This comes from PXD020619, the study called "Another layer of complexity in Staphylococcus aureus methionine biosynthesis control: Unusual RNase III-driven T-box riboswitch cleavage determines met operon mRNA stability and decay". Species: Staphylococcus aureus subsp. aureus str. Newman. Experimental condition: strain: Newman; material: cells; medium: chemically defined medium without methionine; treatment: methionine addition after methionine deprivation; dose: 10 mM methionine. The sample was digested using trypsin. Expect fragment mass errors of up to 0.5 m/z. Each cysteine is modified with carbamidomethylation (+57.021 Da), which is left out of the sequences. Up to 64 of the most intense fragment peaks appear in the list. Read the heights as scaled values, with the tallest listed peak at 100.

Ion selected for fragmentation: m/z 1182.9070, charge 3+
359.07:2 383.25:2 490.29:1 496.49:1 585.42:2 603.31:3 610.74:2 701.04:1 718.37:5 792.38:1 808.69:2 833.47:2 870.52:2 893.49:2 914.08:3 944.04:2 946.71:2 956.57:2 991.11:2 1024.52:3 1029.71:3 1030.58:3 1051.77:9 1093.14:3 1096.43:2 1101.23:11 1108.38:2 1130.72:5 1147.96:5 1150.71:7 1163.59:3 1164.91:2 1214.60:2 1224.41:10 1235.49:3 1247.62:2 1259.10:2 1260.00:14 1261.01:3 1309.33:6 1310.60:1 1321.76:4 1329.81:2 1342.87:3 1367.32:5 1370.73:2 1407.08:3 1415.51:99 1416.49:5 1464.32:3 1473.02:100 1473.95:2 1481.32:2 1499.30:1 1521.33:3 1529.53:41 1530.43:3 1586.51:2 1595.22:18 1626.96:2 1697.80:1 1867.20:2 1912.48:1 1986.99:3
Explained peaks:
| m/z | ion |
|---|---|
| 808.69 | y8 |
| 1342.87 | y13 |
| 914.08 | y18(2+) |
| 1986.99 | y19 +C |
| 1051.77 | y20(2+) +D |
| 1101.23 | y21(2+) +V |
| 1150.71 | y22(2+) +V |
| 1224.41 | y23(2+) +F |
| 1260.00 | y24(2+) +A |
| 1309.33 | y25(2+) +V |
| 1415.51 | y27(2+) +PD |
| 1473.02 | y28(2+) +D |
| 1529.53 | y29(2+) +I |
| 1595.22 | y30(2+) +M |
| 359.07 | b4 |
| 603.31 | b6 +MI |
| 718.37 | b7 +D |
| 1029.71 | b10 +PDV |
| 1247.62 | b12 +AF |
| 585.42 | b6-18 |
Likeliest peptide: ASAEMIDPDVAFVVDCSPANDVK(+8)GNQPLSGELGK(+8) (strong)
PTMs: a heavy SILAC label on K23 and a heavy SILAC label on K34 | Chemical formula: C138[13C]12H240N36[15N]4O54S2 | Share of listed intensity explained: 77% | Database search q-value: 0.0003